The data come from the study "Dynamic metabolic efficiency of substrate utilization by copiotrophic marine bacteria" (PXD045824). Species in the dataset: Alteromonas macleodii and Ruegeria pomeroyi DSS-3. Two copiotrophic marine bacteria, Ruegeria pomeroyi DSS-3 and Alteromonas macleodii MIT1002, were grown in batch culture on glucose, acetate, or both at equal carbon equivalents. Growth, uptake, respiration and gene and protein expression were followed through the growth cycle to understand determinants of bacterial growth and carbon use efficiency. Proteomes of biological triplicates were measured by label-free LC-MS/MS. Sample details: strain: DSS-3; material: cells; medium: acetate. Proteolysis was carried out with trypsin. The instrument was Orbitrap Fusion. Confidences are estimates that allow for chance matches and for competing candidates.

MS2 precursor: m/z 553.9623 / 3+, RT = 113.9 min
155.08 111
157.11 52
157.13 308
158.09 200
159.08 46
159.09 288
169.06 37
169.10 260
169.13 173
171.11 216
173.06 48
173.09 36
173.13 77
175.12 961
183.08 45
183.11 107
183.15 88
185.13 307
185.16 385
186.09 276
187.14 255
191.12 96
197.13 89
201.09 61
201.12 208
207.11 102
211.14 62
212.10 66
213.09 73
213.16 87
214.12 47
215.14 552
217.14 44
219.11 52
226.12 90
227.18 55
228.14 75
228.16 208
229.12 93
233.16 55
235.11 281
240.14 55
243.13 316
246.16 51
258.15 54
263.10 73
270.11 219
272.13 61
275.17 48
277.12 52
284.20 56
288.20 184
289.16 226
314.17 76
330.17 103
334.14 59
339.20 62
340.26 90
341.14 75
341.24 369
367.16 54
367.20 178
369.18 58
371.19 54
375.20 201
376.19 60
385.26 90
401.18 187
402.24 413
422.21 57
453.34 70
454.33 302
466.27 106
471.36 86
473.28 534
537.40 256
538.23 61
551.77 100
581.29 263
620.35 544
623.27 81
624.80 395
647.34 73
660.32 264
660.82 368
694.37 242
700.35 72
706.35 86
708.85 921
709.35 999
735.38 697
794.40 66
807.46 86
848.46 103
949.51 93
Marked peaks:
ion	m/z
y_1 +R	175.12
y_2 +N	289.16
y_3 +L	402.24
y_4 +A	473.28
y_5 +F	620.35
y_6 +D	735.38
y_7 +L	848.46
y_8 +T	949.51
b_2 +GI	171.11
b_3 +G	228.14
y_1-H2O	157.11
y_1-NH3	158.09
y_2-NH3	272.13
b_5-H2O	422.21
b_9-H2O	794.40
int(GPD)	270.11
int(TLD)	330.17
int(DFA)	334.14
int(GPDA)	341.14
Peptide candidates:
1) GIGPDATVTLDFALNR (confidence 99%)
Molecular formula: C73H118N20O24
Precursor error: +1.4 ppm
Backbone bonds with an ion: 10 of 15
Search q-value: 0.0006
From protein: Adenylosuccinate lyase (purB, Q5LR27)
Protein positions: 314-329
Measured neutral mass: 1658.865 Da
Order not fixed by the main ion series: G1-I2, P4-V8